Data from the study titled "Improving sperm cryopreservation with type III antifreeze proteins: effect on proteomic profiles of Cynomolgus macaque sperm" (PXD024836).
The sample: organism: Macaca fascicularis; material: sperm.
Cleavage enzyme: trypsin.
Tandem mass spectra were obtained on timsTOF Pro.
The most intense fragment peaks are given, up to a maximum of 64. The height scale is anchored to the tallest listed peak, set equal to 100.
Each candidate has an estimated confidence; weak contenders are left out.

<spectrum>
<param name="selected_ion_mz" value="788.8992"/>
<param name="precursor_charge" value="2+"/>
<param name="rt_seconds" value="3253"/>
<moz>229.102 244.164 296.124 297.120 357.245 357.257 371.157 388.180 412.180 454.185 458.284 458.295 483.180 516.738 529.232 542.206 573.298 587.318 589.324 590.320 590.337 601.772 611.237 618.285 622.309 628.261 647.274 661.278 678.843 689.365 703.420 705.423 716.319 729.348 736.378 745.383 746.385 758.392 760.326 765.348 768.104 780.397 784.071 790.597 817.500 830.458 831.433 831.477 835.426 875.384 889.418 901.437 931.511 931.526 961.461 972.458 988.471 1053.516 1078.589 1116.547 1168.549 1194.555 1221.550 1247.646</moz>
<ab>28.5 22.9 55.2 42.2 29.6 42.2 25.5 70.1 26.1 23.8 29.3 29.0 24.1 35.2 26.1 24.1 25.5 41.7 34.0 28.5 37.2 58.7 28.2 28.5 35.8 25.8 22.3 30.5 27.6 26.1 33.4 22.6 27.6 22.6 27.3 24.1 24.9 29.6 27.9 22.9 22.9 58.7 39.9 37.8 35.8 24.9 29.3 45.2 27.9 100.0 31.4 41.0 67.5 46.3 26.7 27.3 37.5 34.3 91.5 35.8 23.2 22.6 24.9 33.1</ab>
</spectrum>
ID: SPEGQFTQLMTLPK, confident
PTMs: none | Molecular formula: C70H113N17O22S | Monoisotopic mass: 1575.7967 Da | Error: -8.1 ppm | Intensity explained: 27% | Bond coverage: 9 of 13 | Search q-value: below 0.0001 | Observed mass: 1575.784 Da | Stretches of unproven order: P2-G4, T7-Q8, P13-K14
Peak annotations: 244.164 is y2; 296.124 is b3-H2O; 357.245 is y3; 371.157 is b4; 412.180 is int. PEGQ; 458.295 is y4; 628.261 is b6-H2O; 736.378 is y13-H2O 2+; 745.383 is y13 2+; 780.397 is p-NH3 2+; 875.384 is b8; 931.526 is y8; 988.471 is b9; 1078.589 is y9